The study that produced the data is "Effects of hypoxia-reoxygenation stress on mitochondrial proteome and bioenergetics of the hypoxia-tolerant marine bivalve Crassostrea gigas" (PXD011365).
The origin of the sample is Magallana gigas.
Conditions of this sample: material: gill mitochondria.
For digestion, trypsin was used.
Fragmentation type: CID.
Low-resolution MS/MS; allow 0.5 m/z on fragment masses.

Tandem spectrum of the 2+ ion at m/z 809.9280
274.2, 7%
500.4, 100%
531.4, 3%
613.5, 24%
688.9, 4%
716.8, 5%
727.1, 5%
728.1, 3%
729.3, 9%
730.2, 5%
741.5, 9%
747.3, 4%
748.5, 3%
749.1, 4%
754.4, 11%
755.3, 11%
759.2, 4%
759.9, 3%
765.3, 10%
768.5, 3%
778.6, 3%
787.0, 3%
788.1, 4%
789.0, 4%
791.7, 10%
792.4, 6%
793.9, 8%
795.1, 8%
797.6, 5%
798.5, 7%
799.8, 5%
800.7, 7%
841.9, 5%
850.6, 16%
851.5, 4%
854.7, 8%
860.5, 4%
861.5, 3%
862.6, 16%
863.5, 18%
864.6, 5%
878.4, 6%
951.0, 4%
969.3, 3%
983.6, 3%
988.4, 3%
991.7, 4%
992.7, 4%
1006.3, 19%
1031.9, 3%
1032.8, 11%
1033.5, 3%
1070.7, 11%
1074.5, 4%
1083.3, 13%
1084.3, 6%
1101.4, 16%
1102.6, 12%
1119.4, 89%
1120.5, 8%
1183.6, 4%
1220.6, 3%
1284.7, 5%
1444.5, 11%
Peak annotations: 274.2 is y2 +VR, 500.4 is y4 +PE, 613.5 is y5 +I, 741.5 is y6 +Q, 854.7 is y7 +L, 983.6 is y8 +E, 1070.7 is y9 +S, 1183.6 is y10 +L, 1284.7 is y11 +T, 765.3 is b7, 878.4 is b8 +L, 1006.3 is b9 +Q, 1119.4 is b10 +I, 531.4 is b5-18, 747.3 is b7-18, 860.5 is b8-18, 988.4 is b9-18, 850.6 is a8, 1120.5 is b10 iso1
Assignment: NGYTLSELQIPEVR
Reliability: confident
Theoretical neutral mass: 1617.8362 Da
Error: +3.2 ppm
Bond coverage: 9 of 13
Observed mass: 1617.841 Da